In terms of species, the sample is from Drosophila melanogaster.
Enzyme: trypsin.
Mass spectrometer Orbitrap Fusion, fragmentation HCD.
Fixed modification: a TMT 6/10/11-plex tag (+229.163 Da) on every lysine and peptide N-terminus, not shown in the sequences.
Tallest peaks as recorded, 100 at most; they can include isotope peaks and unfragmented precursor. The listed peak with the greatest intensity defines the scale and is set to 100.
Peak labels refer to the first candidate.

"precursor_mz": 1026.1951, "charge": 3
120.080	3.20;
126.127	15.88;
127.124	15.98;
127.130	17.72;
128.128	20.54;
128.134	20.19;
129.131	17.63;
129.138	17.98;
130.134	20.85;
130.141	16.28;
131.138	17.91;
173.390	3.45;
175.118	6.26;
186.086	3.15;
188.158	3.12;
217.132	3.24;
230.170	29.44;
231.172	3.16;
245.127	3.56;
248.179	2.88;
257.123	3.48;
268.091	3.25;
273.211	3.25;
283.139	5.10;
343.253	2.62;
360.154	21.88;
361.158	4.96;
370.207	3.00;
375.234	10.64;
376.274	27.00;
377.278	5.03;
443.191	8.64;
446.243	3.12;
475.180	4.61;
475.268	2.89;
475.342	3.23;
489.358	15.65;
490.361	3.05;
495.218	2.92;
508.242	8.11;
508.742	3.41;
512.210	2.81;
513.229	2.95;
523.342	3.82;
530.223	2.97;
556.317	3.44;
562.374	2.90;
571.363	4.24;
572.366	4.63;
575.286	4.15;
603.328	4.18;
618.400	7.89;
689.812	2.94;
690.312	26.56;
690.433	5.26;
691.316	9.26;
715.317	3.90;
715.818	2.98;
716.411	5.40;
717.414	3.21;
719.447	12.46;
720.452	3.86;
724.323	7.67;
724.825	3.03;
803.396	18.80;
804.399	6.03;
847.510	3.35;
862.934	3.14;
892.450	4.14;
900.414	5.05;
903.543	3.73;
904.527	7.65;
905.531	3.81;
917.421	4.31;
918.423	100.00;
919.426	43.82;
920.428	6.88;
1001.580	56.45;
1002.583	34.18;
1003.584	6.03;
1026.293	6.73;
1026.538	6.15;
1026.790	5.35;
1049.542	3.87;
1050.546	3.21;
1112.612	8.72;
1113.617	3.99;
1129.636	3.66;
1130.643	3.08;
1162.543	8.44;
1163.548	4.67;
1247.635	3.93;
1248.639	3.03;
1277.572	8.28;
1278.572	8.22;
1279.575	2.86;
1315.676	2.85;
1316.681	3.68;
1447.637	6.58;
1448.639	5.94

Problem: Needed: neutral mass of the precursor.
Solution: Applying (m/z − 1.00728) × 3 yields 3075.563 Da.

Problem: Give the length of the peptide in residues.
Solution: The peptide is 24 residues long.

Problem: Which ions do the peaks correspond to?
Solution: 918.42 = b6; 1001.58 = y7; 919.43 = b6 M+1; 1002.58 = y7 M+1; 230.17 = cleaved tag; 376.27 = y1; 690.31 = b4; 360.15 = DPF internal; 130.13 = tag reporter; 128.13 = tag reporter; 128.13 = tag reporter; 803.40 = b5; 129.14 = tag reporter; 131.14 = tag reporter; 127.13 = tag reporter; 129.13 = tag reporter; 130.14 = tag reporter; 127.12 = tag reporter; 126.13 = tag reporter; 489.36 = y2; 719.45 = y4; 691.32 = b4 M+1; 1112.61 = y8-NH3; 1162.54 = b8; 1277.57 = b9; 1278.57 = b9 M+1; 618.40 = y3; 904.53 = y6; 920.43 = b6 M+2; 1447.64 = b11-H2O; 804.40 = b5 M+1; 1003.58 = y7 M+2; 1448.64 = b11-H2O M+1; 283.14 = QPG internal; 900.41 = b6-H2O; 377.28 = y1 M+1; 361.16 = DPF internal M+1; 1163.55 = b8 M+1; 475.18 = DPFD internal; 575.29 = b3; 1113.62 = y8-NH3 M+1; 720.45 = y4 M+1; 905.53 = y6 M+1; 1129.64 = y8; 245.13 = PF internal; 257.12 = AAN internal; 556.32 = y8-H2O++; 847.51 = y5; 217.13 = PF-CO internal; 120.08 = F immonium; 231.17 = cleaved tag M+1; 186.09 = AN internal; 446.24 = b2; 1130.64 = y8 M+1; 490.36 = y2 M+1; 370.21 = IAAN internal; 513.23 = PGQTE internal; 1279.58 = b9 M+2

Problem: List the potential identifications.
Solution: SEEDIDPFDTSIAANLQPGQTELK (confidence 99%)

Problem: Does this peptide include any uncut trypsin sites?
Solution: Missed sites: 0.

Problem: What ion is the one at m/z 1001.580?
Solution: Identity of m/z 1001.580: y7 - the last 7 residues (PGQTELK), charge 1+.